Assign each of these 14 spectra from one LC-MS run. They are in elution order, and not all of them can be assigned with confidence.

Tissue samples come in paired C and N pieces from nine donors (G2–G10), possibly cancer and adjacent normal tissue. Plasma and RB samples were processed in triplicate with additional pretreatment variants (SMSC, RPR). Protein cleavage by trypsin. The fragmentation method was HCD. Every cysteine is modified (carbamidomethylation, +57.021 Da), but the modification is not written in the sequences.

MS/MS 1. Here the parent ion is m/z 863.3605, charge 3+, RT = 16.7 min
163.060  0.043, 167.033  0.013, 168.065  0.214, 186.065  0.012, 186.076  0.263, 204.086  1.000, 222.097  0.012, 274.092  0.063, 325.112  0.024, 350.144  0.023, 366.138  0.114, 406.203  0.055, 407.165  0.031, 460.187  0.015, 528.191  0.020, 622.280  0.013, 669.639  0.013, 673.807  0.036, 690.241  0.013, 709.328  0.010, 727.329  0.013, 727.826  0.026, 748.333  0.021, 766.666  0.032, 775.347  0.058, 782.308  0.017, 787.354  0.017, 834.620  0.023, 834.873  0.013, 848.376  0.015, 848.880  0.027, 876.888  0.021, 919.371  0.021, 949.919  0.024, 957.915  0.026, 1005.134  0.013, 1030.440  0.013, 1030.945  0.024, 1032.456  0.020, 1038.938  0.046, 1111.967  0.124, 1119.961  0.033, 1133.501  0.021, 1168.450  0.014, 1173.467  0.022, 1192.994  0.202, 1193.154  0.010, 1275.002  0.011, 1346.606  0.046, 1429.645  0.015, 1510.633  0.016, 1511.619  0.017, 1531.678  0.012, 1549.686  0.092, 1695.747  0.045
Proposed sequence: N[Glycan:HexNAc3Hex3Fuc1]VTLHCTDGSSR (confidence 0.90)
Molecular formula: C100H166N22O55S
Measured neutral mass: 2587.060 Da
Fragment annotation:
163.060  0.043 ?, 167.033  0.013 ?, 168.065  0.214 HexNAc-2H2O, 186.065  0.012 ?, 186.076  0.263 HexNAc-H2O, 204.086  1.000 HexNAc, 222.097  0.012 ?, 274.092  0.063 ?, 325.112  0.024 ?, 350.144  0.023 ?, 366.138  0.114 HexHexNAc, 406.203  0.055 y4, 407.165  0.031 ?, 460.187  0.015 y8++, 528.191  0.020 Hex2HexNAc, 622.280  0.013 y6, 669.639  0.013 ?, 673.807  0.036 Y0++, 690.241  0.013 ?, 709.328  0.010 ?, 727.329  0.013 ?, 727.826  0.026 ?, 748.333  0.021 ?, 766.666  0.032 ?, 775.347  0.058 Y1++, 782.308  0.017 y7, 787.354  0.017 ?, 834.620  0.023 ?, 834.873  0.013 ?, 848.376  0.015 Y1+Fuc++, 848.880  0.027 Y1+Fuc++ M+1, 876.888  0.021 Y2++, 919.371  0.021 y8, 949.919  0.024 Y2+Fuc++, 957.915  0.026 Y3++, 1005.134  0.013 ?, 1030.440  0.013 ?, 1030.945  0.024 ?, 1032.456  0.020 y9, 1038.938  0.046 Y4++, 1111.967  0.124 ?, 1119.961  0.033 Y5++, 1133.501  0.021 y10, 1168.450  0.014 ?, 1173.467  0.022 ?, 1192.994  0.202 ?, 1193.154  0.010 ?, 1275.002  0.011 ?, 1346.606  0.046 Y0, 1429.645  0.015 ?, 1510.633  0.016 ?, 1511.619  0.017 ?, 1531.678  0.012 ?, 1549.686  0.092 Y1, 1695.747  0.045 Y1+Fuc

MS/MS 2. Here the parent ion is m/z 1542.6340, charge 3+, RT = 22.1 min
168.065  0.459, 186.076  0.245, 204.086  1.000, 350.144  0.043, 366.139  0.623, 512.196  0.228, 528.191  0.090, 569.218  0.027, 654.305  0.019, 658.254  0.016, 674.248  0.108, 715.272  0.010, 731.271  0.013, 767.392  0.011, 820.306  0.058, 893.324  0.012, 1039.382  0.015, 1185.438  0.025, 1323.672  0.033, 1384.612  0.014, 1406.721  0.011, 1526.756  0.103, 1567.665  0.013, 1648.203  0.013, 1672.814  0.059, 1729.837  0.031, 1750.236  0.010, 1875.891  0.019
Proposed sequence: IVNETLYENTK, glycosylated (about 3301 Da of glycan, composition uncertain), taking the precursor as the M+1 isotope peak (confidence 0.90)
Measured neutral mass: 4624.880 Da
Fragment annotation:
168.065  0.459 HexNAc-2H2O, 186.076  0.245 HexNAc-H2O, 204.086  1.000 HexNAc, 350.144  0.043 ?, 366.139  0.623 HexHexNAc, 512.196  0.228 HexHexNAcFuc, 528.191  0.090 Hex2HexNAc, 569.218  0.027 ?, 654.305  0.019 y5, 658.254  0.016 ?, 674.248  0.108 ?, 715.272  0.010 ?, 731.271  0.013 ?, 767.392  0.011 y6, 820.306  0.058 ?, 893.324  0.012 ?, 1039.382  0.015 ?, 1185.438  0.025 ?, 1323.672  0.033 Y0, 1384.612  0.014 ?, 1406.721  0.011 ?, 1526.756  0.103 Y1, 1567.665  0.013 ?, 1648.203  0.013 ?, 1672.814  0.059 Y1+Fuc, 1729.837  0.031 Y2, 1750.236  0.010 ?, 1875.891  0.019 Y2+Fuc

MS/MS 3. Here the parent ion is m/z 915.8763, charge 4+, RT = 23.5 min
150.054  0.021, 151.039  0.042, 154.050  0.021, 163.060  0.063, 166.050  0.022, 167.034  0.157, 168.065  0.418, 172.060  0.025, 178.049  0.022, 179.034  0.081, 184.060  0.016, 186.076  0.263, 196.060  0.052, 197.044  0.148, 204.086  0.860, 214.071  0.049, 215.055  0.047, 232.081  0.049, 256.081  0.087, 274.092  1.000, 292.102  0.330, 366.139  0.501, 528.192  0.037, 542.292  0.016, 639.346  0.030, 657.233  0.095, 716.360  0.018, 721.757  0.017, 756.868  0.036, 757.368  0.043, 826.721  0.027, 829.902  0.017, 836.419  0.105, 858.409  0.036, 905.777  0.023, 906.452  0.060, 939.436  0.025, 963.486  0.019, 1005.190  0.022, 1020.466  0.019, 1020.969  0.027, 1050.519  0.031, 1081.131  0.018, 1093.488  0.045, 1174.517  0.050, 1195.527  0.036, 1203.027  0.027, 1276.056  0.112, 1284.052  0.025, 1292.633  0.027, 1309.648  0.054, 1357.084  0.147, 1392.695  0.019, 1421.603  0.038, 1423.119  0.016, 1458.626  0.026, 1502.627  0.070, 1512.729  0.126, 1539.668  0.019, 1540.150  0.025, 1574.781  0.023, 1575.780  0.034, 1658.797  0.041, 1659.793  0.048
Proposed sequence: none found
Measured neutral mass: 3659.476 Da

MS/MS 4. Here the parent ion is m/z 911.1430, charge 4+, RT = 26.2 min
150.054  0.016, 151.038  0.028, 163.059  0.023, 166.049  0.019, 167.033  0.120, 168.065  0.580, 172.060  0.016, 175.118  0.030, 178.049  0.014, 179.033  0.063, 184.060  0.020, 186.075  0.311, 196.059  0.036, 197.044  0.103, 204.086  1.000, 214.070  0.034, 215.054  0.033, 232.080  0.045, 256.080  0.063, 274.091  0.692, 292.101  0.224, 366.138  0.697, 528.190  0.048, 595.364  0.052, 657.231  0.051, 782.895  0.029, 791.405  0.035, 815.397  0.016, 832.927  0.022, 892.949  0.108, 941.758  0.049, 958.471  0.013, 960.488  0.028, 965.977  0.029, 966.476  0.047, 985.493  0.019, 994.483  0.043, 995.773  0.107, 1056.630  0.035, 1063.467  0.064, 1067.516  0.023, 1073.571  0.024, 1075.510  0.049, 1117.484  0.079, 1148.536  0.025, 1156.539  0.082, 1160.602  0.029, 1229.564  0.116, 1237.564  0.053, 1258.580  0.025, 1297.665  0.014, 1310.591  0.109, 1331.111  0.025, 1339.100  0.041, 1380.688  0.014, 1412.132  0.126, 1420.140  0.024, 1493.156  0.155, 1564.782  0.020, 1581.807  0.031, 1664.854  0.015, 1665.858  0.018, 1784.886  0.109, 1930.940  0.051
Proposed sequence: GLN[Glycan:HexNAc4Hex5Fuc1NeuAc1]HSLSYDVALHR (confidence 0.90)
Molecular formula: C148H237N27O78
Measured neutral mass: 3640.543 Da
Fragment annotation:
150.054  0.016 ?, 151.038  0.028 ?, 163.059  0.023 ?, 166.049  0.019 ?, 167.033  0.120 ?, 168.065  0.580 HexNAc-2H2O, 172.060  0.016 ?, 175.118  0.030 y1, 178.049  0.014 ?, 179.033  0.063 ?, 184.060  0.020 ?, 186.075  0.311 HexNAc-H2O, 196.059  0.036 ?, 197.044  0.103 ?, 204.086  1.000 HexNAc, 214.070  0.034 ?, 215.054  0.033 ?, 232.080  0.045 ?, 256.080  0.063 ?, 274.091  0.692 NeuAc-H2O, 292.101  0.224 NeuAc, 366.138  0.697 HexHexNAc, 528.190  0.048 Hex2HexNAc, 595.364  0.052 y5, 657.231  0.051 HexHexNAcNeuAc, 782.895  0.029 ?, 791.405  0.035 Y0++, 815.397  0.016 ?, 832.927  0.022 ?, 892.949  0.108 Y1++, 941.758  0.049 ?, 958.471  0.013 ?, 960.488  0.028 y8, 965.977  0.029 Y1+Fuc++, 966.476  0.047 Y1+Fuc++ M+1, 985.493  0.019 ?, 994.483  0.043 Y2++, 995.773  0.107 ?, 1056.630  0.035 ?, 1063.467  0.064 ?, 1067.516  0.023 Y2+Fuc++, 1073.571  0.024 y9, 1075.510  0.049 Y3++, 1117.484  0.079 ?, 1148.536  0.025 ?, 1156.539  0.082 Y4++, 1160.602  0.029 y10, 1229.564  0.116 ?, 1237.564  0.053 Y5++, 1258.580  0.025 ?, 1297.665  0.014 y11, 1310.591  0.109 ?, 1331.111  0.025 ?, 1339.100  0.041 ?, 1380.688  0.014 ?, 1412.132  0.126 ?, 1420.140  0.024 ?, 1493.156  0.155 ?, 1564.782  0.020 ?, 1581.807  0.031 Y0, 1664.854  0.015 ?, 1665.858  0.018 ?, 1784.886  0.109 Y1, 1930.940  0.051 Y1+Fuc

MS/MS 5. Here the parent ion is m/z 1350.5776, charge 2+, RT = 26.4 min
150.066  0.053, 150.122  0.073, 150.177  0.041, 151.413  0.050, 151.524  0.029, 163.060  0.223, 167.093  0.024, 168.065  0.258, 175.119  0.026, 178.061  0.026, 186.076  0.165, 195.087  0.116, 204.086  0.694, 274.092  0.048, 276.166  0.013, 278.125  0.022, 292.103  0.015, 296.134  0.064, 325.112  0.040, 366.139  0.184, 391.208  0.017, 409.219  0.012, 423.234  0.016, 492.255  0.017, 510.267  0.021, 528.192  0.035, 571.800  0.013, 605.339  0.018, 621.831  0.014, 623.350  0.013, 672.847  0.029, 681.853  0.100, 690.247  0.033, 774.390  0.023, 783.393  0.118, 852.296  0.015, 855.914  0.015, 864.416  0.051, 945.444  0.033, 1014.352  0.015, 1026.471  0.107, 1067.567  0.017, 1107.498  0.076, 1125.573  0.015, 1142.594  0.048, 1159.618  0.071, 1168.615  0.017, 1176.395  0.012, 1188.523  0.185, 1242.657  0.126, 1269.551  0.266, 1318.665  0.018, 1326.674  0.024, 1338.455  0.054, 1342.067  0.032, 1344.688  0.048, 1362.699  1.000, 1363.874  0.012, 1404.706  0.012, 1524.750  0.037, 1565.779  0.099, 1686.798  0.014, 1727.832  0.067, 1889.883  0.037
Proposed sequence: GHTLTLNFTR plus an N-glycan near 1541 Da; its composition is open (confidence 0.90)
Measured neutral mass: 2699.141 Da
Fragment annotation:
150.066  0.053 ?, 150.122  0.073 ?, 150.177  0.041 ?, 151.413  0.050 ?, 151.524  0.029 ?, 163.060  0.223 ?, 167.093  0.024 a2, 168.065  0.258 HexNAc-2H2O, 175.119  0.026 y1, 178.061  0.026 ?, 186.076  0.165 HexNAc-H2O, 195.087  0.116 b2, 204.086  0.694 HexNAc, 274.092  0.048 ?, 276.166  0.013 y2, 278.125  0.022 b3-H2O, 292.103  0.015 ?, 296.134  0.064 b3, 325.112  0.040 ?, 366.139  0.184 HexHexNAc, 391.208  0.017 b4-H2O, 409.219  0.012 b4, 423.234  0.016 y3, 492.255  0.017 b5-H2O, 510.267  0.021 b5, 528.192  0.035 Hex2HexNAc, 571.800  0.013 ?, 605.339  0.018 b6-H2O, 621.831  0.014 ?, 623.350  0.013 b6, 672.847  0.029 ?, 681.853  0.100 Y1++, 690.247  0.033 ?, 774.390  0.023 ?, 783.393  0.118 Y2++, 852.296  0.015 ?, 855.914  0.015 ?, 864.416  0.051 Y3++, 945.444  0.033 Y4++, 1014.352  0.015 ?, 1026.471  0.107 Y5++, 1067.567  0.017 ?, 1107.498  0.076 ?, 1125.573  0.015 ?, 1142.594  0.048 ?, 1159.618  0.071 Y0, 1168.615  0.017 ?, 1176.395  0.012 ?, 1188.523  0.185 ?, 1242.657  0.126 ?, 1269.551  0.266 ?, 1318.665  0.018 ?, 1326.674  0.024 ?, 1338.455  0.054 ?, 1342.067  0.032 ?, 1344.688  0.048 ?, 1362.699  1.000 Y1, 1363.874  0.012 ?, 1404.706  0.012 ?, 1524.750  0.037 ?, 1565.779  0.099 Y2, 1686.798  0.014 ?, 1727.832  0.067 Y3, 1889.883  0.037 Y4

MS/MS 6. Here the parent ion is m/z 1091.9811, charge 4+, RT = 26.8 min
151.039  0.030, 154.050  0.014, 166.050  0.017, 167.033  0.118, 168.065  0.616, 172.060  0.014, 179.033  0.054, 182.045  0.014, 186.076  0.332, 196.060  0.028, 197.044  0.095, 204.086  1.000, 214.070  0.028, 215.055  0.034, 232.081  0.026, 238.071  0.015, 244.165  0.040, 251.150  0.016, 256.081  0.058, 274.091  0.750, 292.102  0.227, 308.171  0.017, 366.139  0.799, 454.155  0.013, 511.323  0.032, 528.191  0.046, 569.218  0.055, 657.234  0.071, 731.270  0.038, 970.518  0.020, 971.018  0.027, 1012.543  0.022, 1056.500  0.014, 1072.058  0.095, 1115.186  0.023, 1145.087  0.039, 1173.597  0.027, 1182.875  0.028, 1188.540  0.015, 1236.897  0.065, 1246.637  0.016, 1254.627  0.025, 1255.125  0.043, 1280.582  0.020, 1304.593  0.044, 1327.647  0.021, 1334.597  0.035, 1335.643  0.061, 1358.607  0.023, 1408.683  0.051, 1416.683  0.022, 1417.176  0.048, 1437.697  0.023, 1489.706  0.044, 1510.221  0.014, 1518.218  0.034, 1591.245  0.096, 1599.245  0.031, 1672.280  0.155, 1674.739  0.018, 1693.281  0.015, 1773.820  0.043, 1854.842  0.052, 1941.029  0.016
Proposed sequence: no peptide assigned
Measured neutral mass: 4363.895 Da

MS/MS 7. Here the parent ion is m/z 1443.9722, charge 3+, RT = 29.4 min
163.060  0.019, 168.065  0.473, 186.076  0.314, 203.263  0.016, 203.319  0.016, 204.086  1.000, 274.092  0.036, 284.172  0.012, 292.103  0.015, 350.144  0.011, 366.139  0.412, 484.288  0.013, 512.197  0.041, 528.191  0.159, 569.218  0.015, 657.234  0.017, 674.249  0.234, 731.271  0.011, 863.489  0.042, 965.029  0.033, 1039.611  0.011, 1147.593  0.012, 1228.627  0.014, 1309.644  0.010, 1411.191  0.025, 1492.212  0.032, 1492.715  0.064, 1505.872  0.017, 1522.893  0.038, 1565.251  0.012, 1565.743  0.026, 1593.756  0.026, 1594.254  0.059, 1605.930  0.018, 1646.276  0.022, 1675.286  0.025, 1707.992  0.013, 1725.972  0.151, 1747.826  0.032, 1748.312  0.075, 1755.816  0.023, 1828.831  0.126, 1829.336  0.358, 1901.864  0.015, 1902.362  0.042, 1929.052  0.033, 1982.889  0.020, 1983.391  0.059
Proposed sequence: none found
Measured neutral mass: 4328.895 Da

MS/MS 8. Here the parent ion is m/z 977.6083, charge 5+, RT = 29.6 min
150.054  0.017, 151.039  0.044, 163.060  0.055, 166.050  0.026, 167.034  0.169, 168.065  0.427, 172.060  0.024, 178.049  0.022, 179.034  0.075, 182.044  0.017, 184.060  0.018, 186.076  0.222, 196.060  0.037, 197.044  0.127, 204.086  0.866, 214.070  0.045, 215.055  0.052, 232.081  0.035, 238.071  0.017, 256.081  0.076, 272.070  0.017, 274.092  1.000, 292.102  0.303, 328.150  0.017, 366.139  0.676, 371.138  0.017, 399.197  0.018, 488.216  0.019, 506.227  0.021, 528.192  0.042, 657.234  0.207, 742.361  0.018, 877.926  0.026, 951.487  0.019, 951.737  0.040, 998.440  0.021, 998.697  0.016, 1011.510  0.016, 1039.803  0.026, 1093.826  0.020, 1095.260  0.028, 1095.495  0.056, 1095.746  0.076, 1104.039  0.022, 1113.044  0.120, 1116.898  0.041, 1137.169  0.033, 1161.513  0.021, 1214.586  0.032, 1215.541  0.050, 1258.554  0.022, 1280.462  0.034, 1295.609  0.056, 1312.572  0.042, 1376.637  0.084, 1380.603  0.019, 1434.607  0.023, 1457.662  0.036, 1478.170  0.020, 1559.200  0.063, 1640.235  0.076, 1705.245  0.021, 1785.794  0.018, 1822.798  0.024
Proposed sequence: not identified
Measured neutral mass: 4883.005 Da

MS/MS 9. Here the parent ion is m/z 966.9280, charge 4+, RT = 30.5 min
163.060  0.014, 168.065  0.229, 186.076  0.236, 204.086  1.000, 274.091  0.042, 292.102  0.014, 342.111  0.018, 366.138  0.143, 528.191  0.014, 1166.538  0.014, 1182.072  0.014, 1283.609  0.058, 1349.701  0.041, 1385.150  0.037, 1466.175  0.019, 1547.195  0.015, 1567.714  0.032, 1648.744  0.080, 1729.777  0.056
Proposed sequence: unassigned
Measured neutral mass: 3863.683 Da

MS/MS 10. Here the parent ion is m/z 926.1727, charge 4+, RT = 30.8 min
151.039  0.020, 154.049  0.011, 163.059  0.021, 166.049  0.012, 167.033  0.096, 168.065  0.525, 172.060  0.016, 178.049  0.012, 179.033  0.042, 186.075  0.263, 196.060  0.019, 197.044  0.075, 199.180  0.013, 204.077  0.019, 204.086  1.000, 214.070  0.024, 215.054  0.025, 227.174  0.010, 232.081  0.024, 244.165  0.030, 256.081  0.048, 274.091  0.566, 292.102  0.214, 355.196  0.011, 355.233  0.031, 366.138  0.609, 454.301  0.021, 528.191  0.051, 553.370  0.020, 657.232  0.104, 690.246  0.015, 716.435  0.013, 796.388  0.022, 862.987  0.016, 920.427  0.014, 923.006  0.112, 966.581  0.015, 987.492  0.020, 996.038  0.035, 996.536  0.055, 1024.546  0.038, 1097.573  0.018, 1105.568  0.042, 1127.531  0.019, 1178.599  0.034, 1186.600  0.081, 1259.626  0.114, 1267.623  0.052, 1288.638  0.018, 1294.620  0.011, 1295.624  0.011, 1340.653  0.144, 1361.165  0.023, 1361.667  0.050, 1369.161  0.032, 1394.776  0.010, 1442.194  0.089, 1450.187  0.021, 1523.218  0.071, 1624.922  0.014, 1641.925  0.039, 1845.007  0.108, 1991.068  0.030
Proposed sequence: LLQVVYLHSNN[Glycan:HexNAc4Hex5Fuc1NeuAc1]ITK (confidence 0.90)
Molecular formula: C154H253N25O78
Measured neutral mass: 3700.662 Da
Fragment annotation:
151.039  0.020 ?, 154.049  0.011 ?, 163.059  0.021 ?, 166.049  0.012 ?, 167.033  0.096 ?, 168.065  0.525 HexNAc-2H2O, 172.060  0.016 ?, 178.049  0.012 ?, 179.033  0.042 ?, 186.075  0.263 HexNAc-H2O, 196.060  0.019 ?, 197.044  0.075 ?, 199.180  0.013 a2, 204.077  0.019 ?, 204.086  1.000 HexNAc, 214.070  0.024 ?, 215.054  0.025 ?, 227.174  0.010 b2, 232.081  0.024 ?, 244.165  0.030 ?, 256.081  0.048 ?, 274.091  0.566 NeuAc-H2O, 292.102  0.214 NeuAc, 355.196  0.011 ?, 355.233  0.031 b3, 366.138  0.609 HexHexNAc, 454.301  0.021 b4, 528.191  0.051 Hex2HexNAc, 553.370  0.020 b5, 657.232  0.104 HexHexNAcNeuAc, 690.246  0.015 ?, 716.435  0.013 b6, 796.388  0.022 y7-NH3, 862.987  0.016 ?, 920.427  0.014 ?, 923.006  0.112 Y1++, 966.581  0.015 b8, 987.492  0.020 ?, 996.038  0.035 Y1+Fuc++, 996.536  0.055 Y1+Fuc++ M+1, 1024.546  0.038 Y2++, 1097.573  0.018 Y2+Fuc++, 1105.568  0.042 Y3++, 1127.531  0.019 ?, 1178.599  0.034 ?, 1186.600  0.081 Y4++, 1259.626  0.114 ?, 1267.623  0.052 Y5++, 1288.638  0.018 ?, 1294.620  0.011 ?, 1295.624  0.011 ?, 1340.653  0.144 ?, 1361.165  0.023 ?, 1361.667  0.050 ?, 1369.161  0.032 ?, 1394.776  0.010 b12, 1442.194  0.089 ?, 1450.187  0.021 ?, 1523.218  0.071 ?, 1624.922  0.014 ?, 1641.925  0.039 Y0, 1845.007  0.108 Y1, 1991.068  0.030 Y1+Fuc

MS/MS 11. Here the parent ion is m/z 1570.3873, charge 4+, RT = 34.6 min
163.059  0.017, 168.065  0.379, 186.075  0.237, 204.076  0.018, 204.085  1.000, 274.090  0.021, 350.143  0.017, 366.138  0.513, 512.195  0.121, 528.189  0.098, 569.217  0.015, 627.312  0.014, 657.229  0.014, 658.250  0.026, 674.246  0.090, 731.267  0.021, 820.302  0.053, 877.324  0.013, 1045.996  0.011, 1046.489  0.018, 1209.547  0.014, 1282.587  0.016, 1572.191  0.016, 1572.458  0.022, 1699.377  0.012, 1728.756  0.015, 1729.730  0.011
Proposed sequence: unidentified
Measured neutral mass: 6277.520 Da

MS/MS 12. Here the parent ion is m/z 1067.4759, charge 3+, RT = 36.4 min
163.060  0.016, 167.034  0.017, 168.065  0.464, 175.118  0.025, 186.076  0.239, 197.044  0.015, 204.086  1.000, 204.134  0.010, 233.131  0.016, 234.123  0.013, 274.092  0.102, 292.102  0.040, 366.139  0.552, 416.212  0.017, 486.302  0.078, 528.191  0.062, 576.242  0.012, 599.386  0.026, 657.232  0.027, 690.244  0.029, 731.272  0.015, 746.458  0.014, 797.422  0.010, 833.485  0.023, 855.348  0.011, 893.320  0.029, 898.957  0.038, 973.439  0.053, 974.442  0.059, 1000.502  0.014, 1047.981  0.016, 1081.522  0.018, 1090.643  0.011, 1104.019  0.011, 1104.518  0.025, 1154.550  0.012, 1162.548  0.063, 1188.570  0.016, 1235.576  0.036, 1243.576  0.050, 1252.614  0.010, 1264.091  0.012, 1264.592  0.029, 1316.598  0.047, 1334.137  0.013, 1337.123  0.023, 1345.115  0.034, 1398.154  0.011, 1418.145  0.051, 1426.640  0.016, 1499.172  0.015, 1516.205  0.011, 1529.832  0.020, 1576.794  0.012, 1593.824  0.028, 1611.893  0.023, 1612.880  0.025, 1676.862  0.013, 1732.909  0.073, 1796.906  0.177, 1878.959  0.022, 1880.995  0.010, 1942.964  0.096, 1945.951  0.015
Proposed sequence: M[Oxidation]IENGSLSFLPTLR plus an N-glycan near 1607 Da; its composition is open (confidence 0.90)
Measured neutral mass: 3199.406 Da
Fragment annotation:
163.060  0.016 ?, 167.034  0.017 ?, 168.065  0.464 HexNAc-2H2O, 175.118  0.025 y1, 186.076  0.239 HexNAc-H2O, 197.044  0.015 ?, 204.086  1.000 HexNAc, 204.134  0.010 ?, 233.131  0.016 a2, 234.123  0.013 ?, 274.092  0.102 ?, 292.102  0.040 ?, 366.139  0.552 HexHexNAc, 416.212  0.017 ?, 486.302  0.078 y4, 528.191  0.062 Hex2HexNAc, 576.242  0.012 ?, 599.386  0.026 y5, 657.232  0.027 ?, 690.244  0.029 ?, 731.272  0.015 ?, 746.458  0.014 y6, 797.422  0.010 Y0++, 833.485  0.023 y7, 855.348  0.011 ?, 893.320  0.029 ?, 898.957  0.038 Y1++, 973.439  0.053 ?, 974.442  0.059 ?, 1000.502  0.014 Y2++, 1047.981  0.016 ?, 1081.522  0.018 Y3++, 1090.643  0.011 ?, 1104.019  0.011 ?, 1104.518  0.025 ?, 1154.550  0.012 ?, 1162.548  0.063 Y4++, 1188.570  0.016 ?, 1235.576  0.036 ?, 1243.576  0.050 Y5++, 1252.614  0.010 ?, 1264.091  0.012 ?, 1264.592  0.029 ?, 1316.598  0.047 ?, 1334.137  0.013 ?, 1337.123  0.023 ?, 1345.115  0.034 ?, 1398.154  0.011 ?, 1418.145  0.051 ?, 1426.640  0.016 ?, 1499.172  0.015 ?, 1516.205  0.011 ?, 1529.832  0.020 ?, 1576.794  0.012 ?, 1593.824  0.028 Y0, 1611.893  0.023 ?, 1612.880  0.025 ?, 1676.862  0.013 ?, 1732.909  0.073 ?, 1796.906  0.177 Y1, 1878.959  0.022 ?, 1880.995  0.010 ?, 1942.964  0.096 Y1+Fuc, 1945.951  0.015 ?

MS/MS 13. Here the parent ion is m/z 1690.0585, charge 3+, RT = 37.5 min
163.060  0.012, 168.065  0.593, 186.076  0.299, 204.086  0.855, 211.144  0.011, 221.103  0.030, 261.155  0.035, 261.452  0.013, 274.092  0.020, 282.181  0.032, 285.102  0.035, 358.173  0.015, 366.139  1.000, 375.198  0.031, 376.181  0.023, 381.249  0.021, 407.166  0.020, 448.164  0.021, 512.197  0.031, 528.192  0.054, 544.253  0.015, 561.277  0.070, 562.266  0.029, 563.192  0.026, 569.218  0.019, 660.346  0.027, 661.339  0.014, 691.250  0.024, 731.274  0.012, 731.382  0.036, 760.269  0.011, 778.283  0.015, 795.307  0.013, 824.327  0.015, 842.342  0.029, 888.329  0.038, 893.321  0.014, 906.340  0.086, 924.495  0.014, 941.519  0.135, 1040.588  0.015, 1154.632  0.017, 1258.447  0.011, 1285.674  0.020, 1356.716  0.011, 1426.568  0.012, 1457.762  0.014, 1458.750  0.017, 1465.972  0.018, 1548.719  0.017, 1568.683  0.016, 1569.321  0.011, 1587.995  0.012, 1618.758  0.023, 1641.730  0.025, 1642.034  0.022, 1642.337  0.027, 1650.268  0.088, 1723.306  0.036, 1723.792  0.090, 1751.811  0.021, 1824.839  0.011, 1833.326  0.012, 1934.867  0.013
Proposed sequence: M[Oxidation]HYDQSQPPYYN[Glycan:HexNAc5Hex5Fuc1]VTAMNVPIAVWNGGK (confidence 0.90)
Molecular formula: C215H327N41O95S2
Measured neutral mass: 5067.154 Da
Fragment annotation:
163.060  0.012 ?, 168.065  0.593 HexNAc-2H2O, 186.076  0.299 HexNAc-H2O, 204.086  0.855 HexNAc, 211.144  0.011 internal PI, 221.103  0.030 b2-CH4SO, 261.155  0.035 y3, 261.452  0.013 ?, 274.092  0.020 ?, 282.181  0.032 internal PIA, 285.102  0.035 b2, 358.173  0.015 y4-NH3, 366.139  1.000 HexHexNAc, 375.198  0.031 y4, 376.181  0.023 ?, 381.249  0.021 internal VPIA, 407.166  0.020 ?, 448.164  0.021 b3, 512.197  0.031 HexHexNAcFuc, 528.192  0.054 Hex2HexNAc, 544.253  0.015 y5-NH3, 561.277  0.070 y5, 562.266  0.029 ?, 563.192  0.026 b4, 569.218  0.019 ?, 660.346  0.027 y6, 661.339  0.014 ?, 691.250  0.024 b5, 731.274  0.012 ?, 731.382  0.036 y7, 760.269  0.011 b6-H2O, 778.283  0.015 b6, 795.307  0.013 ?, 824.327  0.015 ?, 842.342  0.029 b7-CH4SO, 888.329  0.038 b7-H2O, 893.321  0.014 ?, 906.340  0.086 b7, 924.495  0.014 y9-NH3, 941.519  0.135 y9, 1040.588  0.015 y10, 1154.632  0.017 y11, 1258.447  0.011 ?, 1285.674  0.020 y12, 1356.716  0.011 y13, 1426.568  0.012 b11, 1457.762  0.014 y14, 1458.750  0.017 ?, 1465.972  0.018 ?, 1548.719  0.017 Y0++, 1568.683  0.016 ?, 1569.321  0.011 ?, 1587.995  0.012 ?, 1618.758  0.023 ?, 1641.730  0.025 ?, 1642.034  0.022 ?, 1642.337  0.027 ?, 1650.268  0.088 Y1++, 1723.306  0.036 ?, 1723.792  0.090 ?, 1751.811  0.021 Y2++, 1824.839  0.011 Y2+Fuc++, 1833.326  0.012 ?, 1934.867  0.013 ?

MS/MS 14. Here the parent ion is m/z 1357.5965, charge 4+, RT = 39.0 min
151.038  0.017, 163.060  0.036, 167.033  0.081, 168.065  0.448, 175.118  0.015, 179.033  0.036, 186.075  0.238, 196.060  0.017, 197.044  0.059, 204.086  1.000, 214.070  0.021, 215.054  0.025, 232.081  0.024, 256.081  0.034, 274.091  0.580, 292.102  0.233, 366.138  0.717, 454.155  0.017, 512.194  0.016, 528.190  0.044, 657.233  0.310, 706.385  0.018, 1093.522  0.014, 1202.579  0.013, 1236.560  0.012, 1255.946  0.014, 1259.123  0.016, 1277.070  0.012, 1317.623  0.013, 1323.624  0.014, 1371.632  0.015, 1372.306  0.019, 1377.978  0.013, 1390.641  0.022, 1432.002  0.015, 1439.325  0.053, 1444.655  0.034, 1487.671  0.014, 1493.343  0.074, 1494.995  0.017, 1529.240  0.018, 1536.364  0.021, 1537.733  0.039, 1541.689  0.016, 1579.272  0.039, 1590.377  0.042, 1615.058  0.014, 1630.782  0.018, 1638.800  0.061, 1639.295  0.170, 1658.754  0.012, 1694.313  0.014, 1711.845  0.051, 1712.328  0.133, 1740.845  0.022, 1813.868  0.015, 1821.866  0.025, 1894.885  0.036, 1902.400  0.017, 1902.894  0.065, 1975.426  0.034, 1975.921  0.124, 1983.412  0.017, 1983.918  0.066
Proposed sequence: unidentified
Measured neutral mass: 5426.357 Da